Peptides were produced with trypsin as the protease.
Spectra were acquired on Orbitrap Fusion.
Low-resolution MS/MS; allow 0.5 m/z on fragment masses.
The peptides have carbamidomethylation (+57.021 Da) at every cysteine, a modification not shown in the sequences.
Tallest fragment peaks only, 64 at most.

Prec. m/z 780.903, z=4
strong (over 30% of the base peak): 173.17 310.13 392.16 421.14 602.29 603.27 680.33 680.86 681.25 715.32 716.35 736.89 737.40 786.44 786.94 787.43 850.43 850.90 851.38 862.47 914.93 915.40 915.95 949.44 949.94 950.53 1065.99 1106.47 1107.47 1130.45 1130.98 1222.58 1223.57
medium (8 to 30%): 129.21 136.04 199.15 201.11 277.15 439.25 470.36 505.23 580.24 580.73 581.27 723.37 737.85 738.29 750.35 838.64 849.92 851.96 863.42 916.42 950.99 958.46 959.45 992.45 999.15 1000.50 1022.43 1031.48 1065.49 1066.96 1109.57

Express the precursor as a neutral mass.
3119.583 Da. Working: subtract the proton mass 1.00728 from the m/z, then multiply by 4.

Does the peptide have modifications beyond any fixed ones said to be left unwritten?
Modifications to report: none.

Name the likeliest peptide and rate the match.
SLEERPIGGLGIHLVQESVDEFIYEYK
Match confidence: 99%

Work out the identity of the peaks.
y4 602.29
b14^2 737.40
b13^2 680.86
a2 173.17
b15^2 786.94
y5 715.32
y2 310.13
b16^2 850.43
b17^2 915.40
y6 862.47
y15^2 949.94
y8 1106.47
y4 iso1 603.27
b12 1222.58
b21^2 1130.45
b20^2 1065.99
y5 iso1 716.35
y3 439.25
b11 1109.57
b26^3 992.45
b2 201.11
b18^2 958.46
y6 iso1 863.42
b9^2 470.36
b19-18^2 999.15
immonium Y 136.04

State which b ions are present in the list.
b2, b9, b11, b12, b13, b14, b15, b16, b17, b18, b20, b21 and b26.

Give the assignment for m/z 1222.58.
The ion observed at m/z 1222.58 is b12. It represents the first 12 residues (SLEERPIGGLGI), charge 1+.

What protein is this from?
Putative anti-sigma regulatory factor, serine/threonine protein kinase (Tery_5013, Q10UZ9), residues 100 to 126.

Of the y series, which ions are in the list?
y2, y3, y4, y5, y6, y8 and y15.